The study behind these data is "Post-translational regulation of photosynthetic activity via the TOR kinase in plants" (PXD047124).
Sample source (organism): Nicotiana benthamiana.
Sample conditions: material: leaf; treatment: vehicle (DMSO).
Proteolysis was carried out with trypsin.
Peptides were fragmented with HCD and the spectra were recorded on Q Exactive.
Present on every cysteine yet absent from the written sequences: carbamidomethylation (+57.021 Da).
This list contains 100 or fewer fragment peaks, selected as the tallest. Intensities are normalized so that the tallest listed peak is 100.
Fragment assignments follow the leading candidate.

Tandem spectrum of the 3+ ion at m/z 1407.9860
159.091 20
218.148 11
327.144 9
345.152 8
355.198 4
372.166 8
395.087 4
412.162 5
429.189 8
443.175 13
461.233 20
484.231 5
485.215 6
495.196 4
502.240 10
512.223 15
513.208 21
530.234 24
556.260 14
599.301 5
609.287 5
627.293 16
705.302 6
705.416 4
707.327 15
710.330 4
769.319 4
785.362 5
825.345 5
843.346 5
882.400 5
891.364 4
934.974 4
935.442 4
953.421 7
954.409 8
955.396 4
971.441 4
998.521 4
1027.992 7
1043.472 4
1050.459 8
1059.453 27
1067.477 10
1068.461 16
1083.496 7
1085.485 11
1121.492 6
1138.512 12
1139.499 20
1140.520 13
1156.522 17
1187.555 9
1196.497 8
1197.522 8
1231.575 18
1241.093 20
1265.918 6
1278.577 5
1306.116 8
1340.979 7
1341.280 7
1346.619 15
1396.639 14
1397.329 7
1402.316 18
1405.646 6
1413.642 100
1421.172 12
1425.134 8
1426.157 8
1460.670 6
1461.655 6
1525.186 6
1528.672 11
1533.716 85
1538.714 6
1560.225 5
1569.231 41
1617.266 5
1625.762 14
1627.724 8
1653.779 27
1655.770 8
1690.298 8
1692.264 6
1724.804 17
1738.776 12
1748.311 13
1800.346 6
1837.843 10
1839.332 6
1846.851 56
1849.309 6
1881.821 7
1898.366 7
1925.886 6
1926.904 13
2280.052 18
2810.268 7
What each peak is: y2 at 218.15 | y5 at 461.23 | y7 at 705.30 | y9 at 891.36 | y11 at 1059.45 | y12 at 1187.56 | y14 at 1413.64 | y14^2 at 707.33 | y15 at 1528.67 | y16 at 1627.72 | y18^2 at 934.97 | y20^2 at 1027.99 | y24^2 at 1241.09 | y29^2 at 1533.72 | y30^2 at 1569.23 | y31^2 at 1625.76 | y32^2 at 1690.30 | y35^2 at 1846.85 | y37^2 at 1925.89 | b3 at 372.17 | b4 at 429.19 | b5 at 530.23 | b6 at 627.29 | b10 at 1085.49 | b11 at 1156.52 | y21-H2O^2 at 1083.50 | y29-NH3^2 at 1525.19 | y30-H2O^2 at 1560.23 | y31-NH3^2 at 1617.27 | y33-H2O^2 at 1738.78 | y35-H2O^2 at 1837.84 | b4-NH3 at 412.16 | b5-H2O at 512.22 | b5-NH3 at 513.21 | b7-H2O at 710.33 | b8-H2O at 825.35 | b10-H2O at 1067.48 | b10-NH3 at 1068.46 | b11-H2O at 1138.51 | b11-NH3 at 1139.50 | a5 at 502.24 | prec-NH3^3 at 1402.32 | internal WGT-H2O at 327.14 | internal WGT at 345.15 | internal PEK at 355.20 | internal PTDE at 443.18 | internal PTDEI at 556.26 | Imm-W at 159.09
Proposed sequence: ANWGTPTDEIAPETEEPVTEGEKIVDPEKPAGEEDAGDAK
Conf.: 99%
Chemical formula: C180H277N45O72
Monoisotopic mass: 4220.9397 Da
Precursor error: -0.8 ppm
Explained intensity: 66%
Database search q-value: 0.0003
Protein: Plasminogen activator inhibitor 1 RNA-binding protein-like (LOC104217876, A0A1U7VJK4)
Neutral mass: 4220.936 Da